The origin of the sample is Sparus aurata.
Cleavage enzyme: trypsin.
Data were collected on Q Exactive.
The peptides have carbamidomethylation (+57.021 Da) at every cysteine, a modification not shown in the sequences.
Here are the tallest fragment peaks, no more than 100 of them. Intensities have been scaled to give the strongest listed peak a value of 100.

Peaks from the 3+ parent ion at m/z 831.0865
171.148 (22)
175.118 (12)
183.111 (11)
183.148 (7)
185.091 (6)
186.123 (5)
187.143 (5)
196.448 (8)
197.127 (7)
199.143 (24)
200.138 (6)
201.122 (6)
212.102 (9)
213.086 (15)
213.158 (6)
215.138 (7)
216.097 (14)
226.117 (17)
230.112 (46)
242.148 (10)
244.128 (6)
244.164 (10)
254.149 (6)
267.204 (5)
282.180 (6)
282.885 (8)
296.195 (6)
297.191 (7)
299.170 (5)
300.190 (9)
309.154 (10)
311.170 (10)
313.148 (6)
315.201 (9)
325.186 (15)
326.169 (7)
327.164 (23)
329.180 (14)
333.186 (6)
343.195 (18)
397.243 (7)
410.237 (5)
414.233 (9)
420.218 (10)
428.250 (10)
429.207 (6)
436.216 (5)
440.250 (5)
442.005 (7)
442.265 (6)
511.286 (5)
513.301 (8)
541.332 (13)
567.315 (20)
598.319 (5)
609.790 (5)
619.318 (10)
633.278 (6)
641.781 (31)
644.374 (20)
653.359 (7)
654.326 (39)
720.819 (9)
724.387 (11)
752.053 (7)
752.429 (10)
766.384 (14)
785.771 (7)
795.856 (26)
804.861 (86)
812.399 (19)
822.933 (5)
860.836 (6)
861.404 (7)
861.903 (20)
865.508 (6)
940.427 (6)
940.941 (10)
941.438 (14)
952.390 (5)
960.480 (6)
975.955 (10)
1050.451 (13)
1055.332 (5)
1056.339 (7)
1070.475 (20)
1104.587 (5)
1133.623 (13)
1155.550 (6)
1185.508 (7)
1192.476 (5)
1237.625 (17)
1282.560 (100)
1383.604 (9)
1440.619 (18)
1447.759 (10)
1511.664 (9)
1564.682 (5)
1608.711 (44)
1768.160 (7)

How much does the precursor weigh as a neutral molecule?
M = (m/z − 1.00728) × 3 = 2490.238 Da.

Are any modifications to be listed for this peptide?
Modifications to report: none.

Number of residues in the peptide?
25 residues long.

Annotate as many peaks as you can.
1282.56	y12
804.86	y16²⁺
230.11	TQ internal
1608.71	y16
654.33	y6
641.78	y12²⁺
795.86	y16-H2O²⁺
199.14	b2
327.16	PAGT internal
171.15	a2
1070.48	y10
812.40	y8
343.20	TQL internal
1440.62	y14
226.12	PAG internal
213.09	PD internal
325.19	TQL-H2O internal
941.44	y9
329.18	VTQ internal
541.33	b5
175.12	y1
183.11	VT-H2O internal
420.22	y4
311.17	VTQ-H2O internal
975.96	y20²⁺
428.25	b4
242.15	QL internal
752.43	b8-H2O
212.10	TQ-H2O internal
1511.66	y15
720.82	y14²⁺
1383.60	y13
300.19	b3
414.23	TQLA internal
861.40	y17²⁺
197.13	TL-H2O internal
215.14	TL internal
1185.51	y11
201.12	VT internal
940.43	y19²⁺
865.51	b9-H2O
333.19	y3
442.27	VTQL internal
185.09	PD-CO internal
282.18	b3-H2O
187.14	TL-CO internal
410.24	b4-H2O

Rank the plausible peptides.
VVTQLAGTLPAGTPDEEGTPHSASR (0.99)

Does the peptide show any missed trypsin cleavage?
Zero.

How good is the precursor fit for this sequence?
That is an error of +1.1 ppm, since the calculated m/z is 831.0856.